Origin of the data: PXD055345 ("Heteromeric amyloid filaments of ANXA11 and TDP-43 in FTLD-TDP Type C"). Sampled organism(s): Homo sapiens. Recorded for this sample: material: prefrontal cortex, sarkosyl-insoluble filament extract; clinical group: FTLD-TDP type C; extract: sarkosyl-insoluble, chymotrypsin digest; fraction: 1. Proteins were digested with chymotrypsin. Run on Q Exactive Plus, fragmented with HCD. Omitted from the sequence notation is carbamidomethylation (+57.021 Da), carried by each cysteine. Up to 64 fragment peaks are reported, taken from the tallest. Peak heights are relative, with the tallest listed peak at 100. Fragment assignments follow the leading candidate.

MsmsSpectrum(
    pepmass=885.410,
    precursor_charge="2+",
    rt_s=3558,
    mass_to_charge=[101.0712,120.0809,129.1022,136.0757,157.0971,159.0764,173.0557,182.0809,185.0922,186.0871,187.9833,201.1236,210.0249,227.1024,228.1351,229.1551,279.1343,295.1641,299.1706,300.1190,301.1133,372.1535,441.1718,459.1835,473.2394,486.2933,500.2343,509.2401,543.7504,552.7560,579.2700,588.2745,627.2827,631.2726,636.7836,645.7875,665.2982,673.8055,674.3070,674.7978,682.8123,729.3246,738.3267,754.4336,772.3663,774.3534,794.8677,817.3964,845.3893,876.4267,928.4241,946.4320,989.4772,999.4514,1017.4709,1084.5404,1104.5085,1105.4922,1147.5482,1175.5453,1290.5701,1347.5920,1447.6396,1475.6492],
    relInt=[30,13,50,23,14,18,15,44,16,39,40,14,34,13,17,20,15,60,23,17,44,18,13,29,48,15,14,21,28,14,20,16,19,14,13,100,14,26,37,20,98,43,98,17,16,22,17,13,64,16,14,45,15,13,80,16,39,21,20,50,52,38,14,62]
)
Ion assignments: 182.0809 y1+, 295.1641 y2+, 185.0922 b2+, 300.1190 b3+, 627.2827 b6+, 774.3534 b7+, 845.3893 b8+, 946.4320 b9+, 1017.4709 b10+, 509.2401 b10++, 1104.5085 b11+, 552.7560 b11++, 1175.5453 b12+, 588.2745 b12++, 1290.5701 b13+, 645.7875 b13++, 1347.5920 b14+, 674.3070 b14++, 1475.6492 b15+, 738.3267 b15++, 794.8677 b16++, 928.4241 b9-H2O+, 500.2343 b10-H2O++, 543.7504 b11-H2O++, 579.2700 b12-H2O++, 636.7836 b13-H2O++, 665.2982 b14-H2O++, 729.3246 b15-H2O++, 157.0971 a2+, 817.3964 a8+, 989.4772 a10+, 1147.5482 a12+, 159.0764 internal AS, 173.0557 internal DG, 186.0871 internal GQ, 299.1706 internal GQI, 301.1133 internal DGQ, 372.1535 internal ADGQ, 101.0712 Imm-Q, 120.0809 Imm-F, 136.0757 Imm-Y
Best match: SPDGNRFATASADGQIY (99%)
Theoretical neutral mass: 1768.8016 Da; Explained intensity: 70%; Bond coverage: 13 of 16; Observed mass: 1768.805 Da; Order taken from the database: S1-P2, G4-R6